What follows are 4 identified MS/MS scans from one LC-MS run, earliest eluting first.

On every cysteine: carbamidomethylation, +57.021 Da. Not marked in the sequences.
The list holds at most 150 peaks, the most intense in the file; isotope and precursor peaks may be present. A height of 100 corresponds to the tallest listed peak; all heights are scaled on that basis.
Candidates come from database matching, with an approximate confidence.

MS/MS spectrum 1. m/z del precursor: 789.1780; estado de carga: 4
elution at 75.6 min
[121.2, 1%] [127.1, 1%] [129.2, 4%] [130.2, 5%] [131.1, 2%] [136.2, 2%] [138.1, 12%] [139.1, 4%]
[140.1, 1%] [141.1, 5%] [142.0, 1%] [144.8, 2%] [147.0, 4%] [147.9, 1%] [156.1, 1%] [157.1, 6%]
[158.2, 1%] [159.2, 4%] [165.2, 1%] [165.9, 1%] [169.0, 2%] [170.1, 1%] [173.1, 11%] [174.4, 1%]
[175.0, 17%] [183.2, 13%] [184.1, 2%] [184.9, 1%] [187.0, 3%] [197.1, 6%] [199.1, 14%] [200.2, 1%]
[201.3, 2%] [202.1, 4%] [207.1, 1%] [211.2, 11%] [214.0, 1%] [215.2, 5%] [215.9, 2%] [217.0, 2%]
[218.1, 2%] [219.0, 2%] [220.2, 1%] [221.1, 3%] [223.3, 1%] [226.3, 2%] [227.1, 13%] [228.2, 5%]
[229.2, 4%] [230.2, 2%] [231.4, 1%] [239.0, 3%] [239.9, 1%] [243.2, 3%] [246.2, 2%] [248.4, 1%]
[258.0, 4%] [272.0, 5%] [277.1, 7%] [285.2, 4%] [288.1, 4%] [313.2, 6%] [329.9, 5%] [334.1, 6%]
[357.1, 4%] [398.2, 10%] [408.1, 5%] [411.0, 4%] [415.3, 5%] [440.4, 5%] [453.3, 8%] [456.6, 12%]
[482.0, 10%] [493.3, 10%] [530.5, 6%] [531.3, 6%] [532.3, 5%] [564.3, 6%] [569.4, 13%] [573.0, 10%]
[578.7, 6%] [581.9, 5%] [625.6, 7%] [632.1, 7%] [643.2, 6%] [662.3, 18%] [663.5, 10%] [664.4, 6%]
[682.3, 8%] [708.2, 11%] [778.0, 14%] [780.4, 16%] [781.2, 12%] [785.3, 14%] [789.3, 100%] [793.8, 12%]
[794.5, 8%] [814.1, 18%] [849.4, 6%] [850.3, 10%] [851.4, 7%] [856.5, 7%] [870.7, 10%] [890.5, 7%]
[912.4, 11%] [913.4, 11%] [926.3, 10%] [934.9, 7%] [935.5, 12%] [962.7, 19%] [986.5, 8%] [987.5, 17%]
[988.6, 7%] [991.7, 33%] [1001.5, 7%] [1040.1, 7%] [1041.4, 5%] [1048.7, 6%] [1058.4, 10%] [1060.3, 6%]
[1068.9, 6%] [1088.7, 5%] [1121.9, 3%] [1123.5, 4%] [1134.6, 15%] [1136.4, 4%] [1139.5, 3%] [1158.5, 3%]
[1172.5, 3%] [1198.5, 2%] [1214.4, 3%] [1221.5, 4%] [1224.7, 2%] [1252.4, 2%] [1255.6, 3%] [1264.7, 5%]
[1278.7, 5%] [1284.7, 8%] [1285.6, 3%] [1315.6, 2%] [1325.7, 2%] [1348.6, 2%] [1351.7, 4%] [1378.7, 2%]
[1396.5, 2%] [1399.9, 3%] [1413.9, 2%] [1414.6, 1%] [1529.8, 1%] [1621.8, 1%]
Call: IADRLPKPAPLLELDVQNEEHLSTLADR (confidence 99%)
Calculated monoisotopic mass: 3152.6830 Da
Precursor mass error: -0.0 ppm
Explained intensity: 22%
Ion assignments: 991.7 y17++, 962.7 b9, 814.1 y14++, 662.3 y6, 175.0 y1, 569.4 b5, 793.8 b21+++, 708.2 b13++, 912.4 y8, 870.7 y15++, 482.0 b9++, 1284.7 y11, 934.9 y16++, 530.5 b10++, 1041.4 y9, 288.1 y5++, 285.2 b5++, 1121.9 b20++, 1285.6 y11 13C

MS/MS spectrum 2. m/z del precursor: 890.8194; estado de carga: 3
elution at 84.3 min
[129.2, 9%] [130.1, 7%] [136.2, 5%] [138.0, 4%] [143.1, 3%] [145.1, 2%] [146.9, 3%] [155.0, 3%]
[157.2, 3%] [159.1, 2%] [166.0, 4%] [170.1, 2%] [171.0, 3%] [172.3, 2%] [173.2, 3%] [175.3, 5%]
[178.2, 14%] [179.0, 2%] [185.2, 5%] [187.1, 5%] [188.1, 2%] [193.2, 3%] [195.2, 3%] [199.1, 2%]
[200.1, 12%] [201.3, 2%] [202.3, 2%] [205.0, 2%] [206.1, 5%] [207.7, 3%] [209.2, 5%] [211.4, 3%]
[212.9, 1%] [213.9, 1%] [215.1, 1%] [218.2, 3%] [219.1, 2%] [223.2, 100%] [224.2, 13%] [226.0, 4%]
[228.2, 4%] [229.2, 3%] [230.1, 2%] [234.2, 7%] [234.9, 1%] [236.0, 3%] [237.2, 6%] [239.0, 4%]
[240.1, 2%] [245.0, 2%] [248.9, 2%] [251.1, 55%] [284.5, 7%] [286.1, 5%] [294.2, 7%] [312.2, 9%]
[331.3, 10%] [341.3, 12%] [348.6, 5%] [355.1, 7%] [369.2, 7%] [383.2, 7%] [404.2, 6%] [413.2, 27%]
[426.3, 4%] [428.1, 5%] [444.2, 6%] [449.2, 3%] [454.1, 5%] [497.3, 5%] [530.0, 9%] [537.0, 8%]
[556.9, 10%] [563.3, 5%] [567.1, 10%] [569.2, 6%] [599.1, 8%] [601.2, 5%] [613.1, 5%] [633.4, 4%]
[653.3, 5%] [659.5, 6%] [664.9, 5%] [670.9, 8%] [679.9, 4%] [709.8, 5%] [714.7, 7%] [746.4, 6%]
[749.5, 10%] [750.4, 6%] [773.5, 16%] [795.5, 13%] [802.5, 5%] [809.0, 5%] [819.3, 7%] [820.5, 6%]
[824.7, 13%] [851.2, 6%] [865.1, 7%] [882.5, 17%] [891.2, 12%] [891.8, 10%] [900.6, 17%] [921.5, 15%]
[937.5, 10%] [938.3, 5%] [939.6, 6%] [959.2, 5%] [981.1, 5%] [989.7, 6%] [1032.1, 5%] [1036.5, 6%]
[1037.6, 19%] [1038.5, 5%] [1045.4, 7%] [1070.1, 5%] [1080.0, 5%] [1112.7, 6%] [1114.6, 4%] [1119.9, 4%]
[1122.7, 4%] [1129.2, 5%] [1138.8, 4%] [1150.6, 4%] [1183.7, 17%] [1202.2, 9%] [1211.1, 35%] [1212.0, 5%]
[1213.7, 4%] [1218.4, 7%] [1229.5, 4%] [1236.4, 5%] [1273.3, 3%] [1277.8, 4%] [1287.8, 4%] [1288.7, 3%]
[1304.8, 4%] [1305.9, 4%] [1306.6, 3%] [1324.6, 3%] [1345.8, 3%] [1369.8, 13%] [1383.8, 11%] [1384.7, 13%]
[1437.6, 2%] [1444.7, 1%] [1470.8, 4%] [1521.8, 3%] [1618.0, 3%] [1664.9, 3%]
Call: HIPGVEFTGIVHPGLMGTAPSAGLLAK (confidence 85%)
Calculated monoisotopic mass: 2669.4363 Da
Precursor mass error: +0.0 ppm
Explained intensity: 25%
Ion assignments: 223.2 a2, 251.1 b2, 1211.1 y25++, 1384.7 b13, 200.1 y2-H2O, 1383.8 y15, 331.3 y3, 129.2 y1-H2O, 659.5 y7, 633.4 b6, 1150.6 b11, 218.2 y2

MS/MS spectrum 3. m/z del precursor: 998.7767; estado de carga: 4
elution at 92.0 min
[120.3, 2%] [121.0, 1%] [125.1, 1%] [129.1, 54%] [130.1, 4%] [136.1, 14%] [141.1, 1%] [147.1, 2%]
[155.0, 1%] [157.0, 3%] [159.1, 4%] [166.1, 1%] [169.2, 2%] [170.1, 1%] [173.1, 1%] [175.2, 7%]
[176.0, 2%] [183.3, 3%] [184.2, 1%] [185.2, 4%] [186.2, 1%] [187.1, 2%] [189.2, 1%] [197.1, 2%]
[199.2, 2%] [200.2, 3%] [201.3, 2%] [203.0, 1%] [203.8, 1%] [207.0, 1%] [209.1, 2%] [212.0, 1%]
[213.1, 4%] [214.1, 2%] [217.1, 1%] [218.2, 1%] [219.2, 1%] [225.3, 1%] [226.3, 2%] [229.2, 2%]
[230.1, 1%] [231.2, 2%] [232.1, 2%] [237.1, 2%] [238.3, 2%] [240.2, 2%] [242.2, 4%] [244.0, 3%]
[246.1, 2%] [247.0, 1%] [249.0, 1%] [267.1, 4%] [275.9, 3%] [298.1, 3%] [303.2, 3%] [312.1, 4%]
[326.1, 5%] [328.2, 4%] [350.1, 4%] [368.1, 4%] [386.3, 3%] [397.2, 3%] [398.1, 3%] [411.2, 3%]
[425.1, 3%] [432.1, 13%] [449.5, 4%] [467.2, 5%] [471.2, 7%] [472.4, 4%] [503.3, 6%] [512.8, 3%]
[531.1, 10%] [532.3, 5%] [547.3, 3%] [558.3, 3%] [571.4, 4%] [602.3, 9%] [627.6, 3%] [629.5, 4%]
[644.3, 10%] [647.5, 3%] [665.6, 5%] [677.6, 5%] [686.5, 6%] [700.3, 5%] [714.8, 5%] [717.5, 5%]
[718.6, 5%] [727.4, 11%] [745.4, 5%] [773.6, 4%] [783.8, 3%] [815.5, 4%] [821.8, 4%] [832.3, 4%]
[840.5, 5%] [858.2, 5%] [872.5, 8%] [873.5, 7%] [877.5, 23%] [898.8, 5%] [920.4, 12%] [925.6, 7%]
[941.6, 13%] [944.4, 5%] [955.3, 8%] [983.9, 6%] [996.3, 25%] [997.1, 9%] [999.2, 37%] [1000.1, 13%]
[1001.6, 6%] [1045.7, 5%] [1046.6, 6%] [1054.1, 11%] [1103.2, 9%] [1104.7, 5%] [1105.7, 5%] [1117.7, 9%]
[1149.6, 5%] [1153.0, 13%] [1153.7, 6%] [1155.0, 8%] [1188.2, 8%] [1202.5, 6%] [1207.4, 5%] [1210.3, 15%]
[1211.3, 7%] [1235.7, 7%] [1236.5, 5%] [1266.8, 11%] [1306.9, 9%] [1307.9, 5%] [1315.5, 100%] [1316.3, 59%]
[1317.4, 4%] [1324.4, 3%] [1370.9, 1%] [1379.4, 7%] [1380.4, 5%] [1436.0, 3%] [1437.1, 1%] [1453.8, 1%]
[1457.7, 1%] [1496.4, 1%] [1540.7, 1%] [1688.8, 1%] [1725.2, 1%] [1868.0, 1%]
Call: M[+15.9949]FHVLTLTYLKPLDVVDQTRPAHVAWLNDEVAAGR (confidence 98%)
Calculated monoisotopic mass: 3991.0778 Da
Precursor mass error: -0.0 ppm
Explained intensity: 39%
Ion assignments: 1315.5 y24++, 996.3 y18++, 877.5 y24+++, 1210.3 y22++, 136.1 imm Y, 941.6 b8-H2O, 432.1 b3, 1153.0 y21++, 1266.8 y23++, 727.4 b6-H2O, 531.1 b4, 644.3 b5, 1103.2 y20++, 602.3 y6, 1155.0 y31+++, 1235.7 b10, 1379.4 y25++, 175.2 y1, 1001.6 b17++, 1236.5 b10 13C, 944.4 y9, 745.4 b6, 700.3 y7-NH3, 840.5 b7-H2O, 532.3 b4 13C, 267.1 a2, 159.1 imm W, 303.2 y3, 1436.0 y26++, 157.0 y1-H2O

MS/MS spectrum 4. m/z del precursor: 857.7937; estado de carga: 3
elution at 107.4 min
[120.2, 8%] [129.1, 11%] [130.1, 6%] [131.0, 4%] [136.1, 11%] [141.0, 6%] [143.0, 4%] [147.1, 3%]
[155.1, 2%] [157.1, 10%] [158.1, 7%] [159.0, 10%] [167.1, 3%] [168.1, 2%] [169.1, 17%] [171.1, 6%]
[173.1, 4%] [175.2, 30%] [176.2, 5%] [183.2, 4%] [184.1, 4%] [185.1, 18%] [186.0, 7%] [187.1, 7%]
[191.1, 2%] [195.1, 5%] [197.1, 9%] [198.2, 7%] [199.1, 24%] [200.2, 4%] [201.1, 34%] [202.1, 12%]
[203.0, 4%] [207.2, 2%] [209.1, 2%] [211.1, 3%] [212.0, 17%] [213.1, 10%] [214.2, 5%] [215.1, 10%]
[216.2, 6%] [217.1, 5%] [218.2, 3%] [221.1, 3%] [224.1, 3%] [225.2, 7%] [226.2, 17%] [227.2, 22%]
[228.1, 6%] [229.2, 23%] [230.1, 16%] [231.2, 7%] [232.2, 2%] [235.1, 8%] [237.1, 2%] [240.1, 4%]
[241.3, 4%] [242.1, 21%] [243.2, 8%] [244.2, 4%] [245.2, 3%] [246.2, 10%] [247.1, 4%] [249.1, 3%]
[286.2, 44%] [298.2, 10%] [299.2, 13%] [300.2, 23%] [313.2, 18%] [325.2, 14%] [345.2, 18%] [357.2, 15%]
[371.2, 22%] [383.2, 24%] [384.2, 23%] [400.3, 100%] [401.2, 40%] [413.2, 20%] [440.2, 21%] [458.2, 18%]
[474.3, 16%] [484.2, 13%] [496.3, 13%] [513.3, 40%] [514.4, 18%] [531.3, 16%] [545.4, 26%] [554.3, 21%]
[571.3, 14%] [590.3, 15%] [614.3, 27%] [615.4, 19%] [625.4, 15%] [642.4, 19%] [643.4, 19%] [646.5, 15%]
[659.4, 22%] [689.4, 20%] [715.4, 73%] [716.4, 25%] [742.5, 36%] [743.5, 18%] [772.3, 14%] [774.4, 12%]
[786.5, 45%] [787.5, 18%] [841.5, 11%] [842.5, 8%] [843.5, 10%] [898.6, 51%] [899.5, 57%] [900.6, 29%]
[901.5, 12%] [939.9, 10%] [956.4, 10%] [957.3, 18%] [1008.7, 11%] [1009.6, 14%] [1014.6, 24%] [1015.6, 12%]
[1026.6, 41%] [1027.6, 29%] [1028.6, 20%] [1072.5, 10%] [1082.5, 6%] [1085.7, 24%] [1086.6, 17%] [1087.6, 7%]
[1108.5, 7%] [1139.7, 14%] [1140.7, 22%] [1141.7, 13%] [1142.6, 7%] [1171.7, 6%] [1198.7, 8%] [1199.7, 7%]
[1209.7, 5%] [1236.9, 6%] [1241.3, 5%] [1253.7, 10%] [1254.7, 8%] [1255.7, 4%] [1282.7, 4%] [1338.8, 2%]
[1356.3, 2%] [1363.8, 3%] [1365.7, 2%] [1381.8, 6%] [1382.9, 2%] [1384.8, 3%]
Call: LIYAEVISNPSGEIADLAGLAEVAR (confidence 99%)
Calculated monoisotopic mass: 2570.3592 Da
Precursor mass error: +0.0 ppm
Explained intensity: 27%
Ion assignments: 715.4 y7, 899.5 y9, 786.5 y8, 175.2 y1, 900.6 y9 13C, 545.4 y5, 716.4 y7 13C, 199.1 a2, 1014.6 y10, 1085.7 y11, 229.2 y2-NH3, 227.2 b2, 689.4 b6, 787.5 y8 13C, 345.2 y3, 1086.6 y11 13C, 474.3 y4, 590.3 b5, 1015.6 y10 13C, 136.1 imm Y, 157.1 y1-H2O, 246.2 y2, 1198.7 y12, 1199.7 y12 13C, 173.1 y3++, 1384.8 y14

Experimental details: This one is from Mycolicibacterium smegmatis. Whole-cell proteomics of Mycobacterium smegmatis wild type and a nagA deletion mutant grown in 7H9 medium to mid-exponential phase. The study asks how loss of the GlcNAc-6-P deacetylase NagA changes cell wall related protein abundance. The sample: material: whole cells; medium: Middlebrook 7H9; time: mid-exponential phase (OD600 0.8); genotype: wild type. Enzymatic digestion was performed using trypsin. Data acquired on Orbitrap Fusion. Fragment masses are of low resolution, good to about 0.5 m/z.